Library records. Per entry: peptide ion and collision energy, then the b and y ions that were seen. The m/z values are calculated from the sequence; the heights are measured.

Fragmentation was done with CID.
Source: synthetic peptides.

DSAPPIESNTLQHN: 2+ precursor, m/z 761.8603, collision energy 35
581.293 2 b6
612.310 1 y5
625.312 100 y11++
660.831 11 y12++
695.833 6 b13++
704.347 6 y13++
710.336 4 b7
726.353 2 y6
813.385 5 y7
942.428 5 y8
1152.564 3 y10
1249.617 3 y11

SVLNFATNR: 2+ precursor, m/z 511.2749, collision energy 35
175.119 4 y1
187.108 24 b2
289.162 10 y2
300.192 19 b3
361.683 2 y6++
390.210 39 y3
414.235 20 b4
418.225 100 y7++
461.247 74 y4
467.759 2 y8++
561.303 26 b5
608.315 48 y5
632.340 9 b6
722.358 64 y6
733.388 5 b7
835.442 69 y7
847.431 5 b8

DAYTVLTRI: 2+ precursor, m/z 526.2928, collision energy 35
187.071 2 b2
288.203 10 y2
350.135 6 b3
389.251 13 y3
433.261 10 y7++
451.182 61 b4
460.745 100 b8++
468.779 3 y8++
502.335 34 y4
550.251 13 b5
601.403 8 y5
663.335 9 b6
702.451 15 y6
764.383 8 b7
865.514 3 y7
920.484 59 b8